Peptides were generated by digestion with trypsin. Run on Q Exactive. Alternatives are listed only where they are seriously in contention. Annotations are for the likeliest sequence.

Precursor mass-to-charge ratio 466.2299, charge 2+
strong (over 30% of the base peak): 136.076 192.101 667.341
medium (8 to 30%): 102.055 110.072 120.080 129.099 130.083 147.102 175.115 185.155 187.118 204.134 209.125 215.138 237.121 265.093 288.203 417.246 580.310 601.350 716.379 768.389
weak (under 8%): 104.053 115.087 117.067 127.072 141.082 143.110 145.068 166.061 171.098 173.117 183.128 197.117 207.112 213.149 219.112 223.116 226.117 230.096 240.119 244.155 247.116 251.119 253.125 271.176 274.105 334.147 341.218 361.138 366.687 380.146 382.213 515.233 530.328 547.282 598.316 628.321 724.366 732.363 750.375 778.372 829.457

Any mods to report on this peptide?
Negative.

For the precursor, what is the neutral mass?
The expression (m/z − 1.00728) × 2 evaluates to 930.445 Da.

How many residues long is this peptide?
Length: 7 residues.

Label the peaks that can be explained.
102.055	imm. E
136.076	imm. Y
237.121	a2
271.176	y2-NH3
288.203	y2
380.146	int(SYE)
417.246	y3
580.310	y4
667.341	y5
750.375	y6-H2O
768.389	y6

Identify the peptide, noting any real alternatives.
{"YTSYELR": "99%"}

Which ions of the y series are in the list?
y2, y3, y4, y5 and y6.

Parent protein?
Sorting nexin 12 (SNX12, A0A8V0Z7L2), residues 47 to 53; the same sequence is also encoded elsewhere (other genes: 1).

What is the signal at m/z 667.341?
m/z 667.341 is labelled y5, which refers to the last 5 residues (SYELR), charge 1+.

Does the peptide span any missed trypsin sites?
Missed sites: 0.